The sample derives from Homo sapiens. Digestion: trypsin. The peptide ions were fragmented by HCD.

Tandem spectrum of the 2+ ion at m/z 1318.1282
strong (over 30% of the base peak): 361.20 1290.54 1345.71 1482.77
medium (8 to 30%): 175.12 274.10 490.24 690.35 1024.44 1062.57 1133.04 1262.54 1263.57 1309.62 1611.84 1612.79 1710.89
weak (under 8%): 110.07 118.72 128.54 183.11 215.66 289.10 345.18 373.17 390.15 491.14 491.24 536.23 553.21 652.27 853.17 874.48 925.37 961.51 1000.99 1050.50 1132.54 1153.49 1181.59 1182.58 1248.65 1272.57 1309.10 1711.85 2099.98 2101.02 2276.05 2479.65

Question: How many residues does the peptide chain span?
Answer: 23 residues in total.

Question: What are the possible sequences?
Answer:
1. SGEVYTC(+57.02)QVEHPSVTSALTVEWR (prob. 0.99)

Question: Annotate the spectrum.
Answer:
- 1345.71: y12
- 1290.54: b11
- 1482.77: y13
- 361.20: y2
- 1309.62: precursor-NH3²⁺
- 1611.84: y14
- 175.12: y1
- 1062.57: y9
- 274.10: b3
- 690.35: y5
- 1262.54: a11
- 1024.44: b9
- 490.24: y3
- 1710.89: y15
- 961.51: y8
- 925.37: b8
- 1153.49: b10
- 1248.65: y11
- 874.48: y7
- 373.17: b4
- 536.23: b5
- 2099.98: y18
- 1050.50: y18²⁺
- 553.21: YTC(+57.02)Q internal
- 1309.10: precursor-H2O²⁺
- 390.15: TC(+57.02)Q internal
- 345.18: a4
- 289.10: C(+57.02)Q internal
- 1181.59: y20²⁺
- 110.07: imm. H

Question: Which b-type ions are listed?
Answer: b3, b4, b5, b8, b9, b10 and b11.

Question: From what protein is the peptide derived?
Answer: HLA class II histocompatibility antigen, DR beta 3 chain (HLA-DRB3, P79483), residues 196 to 218.

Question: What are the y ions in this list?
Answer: y1, y2, y3, y5, y7, y8, y9, y11, y12, y13, y14, y15, y18 and y20.